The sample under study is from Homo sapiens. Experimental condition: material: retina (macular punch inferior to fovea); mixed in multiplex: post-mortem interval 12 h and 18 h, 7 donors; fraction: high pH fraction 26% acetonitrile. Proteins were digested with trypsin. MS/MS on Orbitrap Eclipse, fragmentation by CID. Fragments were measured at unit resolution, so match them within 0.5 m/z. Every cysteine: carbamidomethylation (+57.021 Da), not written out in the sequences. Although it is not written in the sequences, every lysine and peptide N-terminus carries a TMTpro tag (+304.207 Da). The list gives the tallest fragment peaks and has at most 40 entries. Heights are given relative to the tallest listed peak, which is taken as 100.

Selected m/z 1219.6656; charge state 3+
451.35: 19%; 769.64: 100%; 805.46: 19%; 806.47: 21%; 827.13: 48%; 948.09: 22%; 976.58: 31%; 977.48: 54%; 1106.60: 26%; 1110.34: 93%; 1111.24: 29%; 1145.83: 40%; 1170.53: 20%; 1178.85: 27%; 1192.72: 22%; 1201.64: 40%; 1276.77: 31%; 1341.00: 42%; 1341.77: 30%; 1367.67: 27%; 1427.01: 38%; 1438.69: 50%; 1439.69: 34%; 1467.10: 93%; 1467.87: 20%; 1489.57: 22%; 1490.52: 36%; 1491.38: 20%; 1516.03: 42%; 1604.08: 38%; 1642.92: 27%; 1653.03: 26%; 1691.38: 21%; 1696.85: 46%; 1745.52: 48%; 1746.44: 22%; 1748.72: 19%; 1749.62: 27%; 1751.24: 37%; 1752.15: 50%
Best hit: DATNVGDEGGFAPNILEN[+0.9840]KEGLELLK
Confidence: 0.99
PTMs: deamidation on N18
Monoisotopic mass: 3655.9767 Da
Precursor mass error: -0.5 ppm
Backbone bonds with an ion: 12 of 25
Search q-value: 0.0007
Protein's organism: Homo sapiens
Observed mass: 3655.975 Da
Order taken from the database: D1-V5, G6-D7, G9-F11, P13-I15, L16-E17, K19-E20, G21-L22
Annotated peaks: y1 at 451.35; y4 at 806.47; y6 at 976.58; y8++ at 769.64; y9 at 1653.03; y9++ at 827.13; y11++ at 948.09; y14++ at 1110.34; y15++ at 1145.83; y19++ at 1341.00; y21++ at 1427.01; b5 at 805.46; b7 at 977.48; b8 at 1106.60; b11 at 1367.67; b12 at 1438.69; b23++ at 1490.52; b25++ at 1604.08; a10 at 1192.72; b12 isotope at 1439.69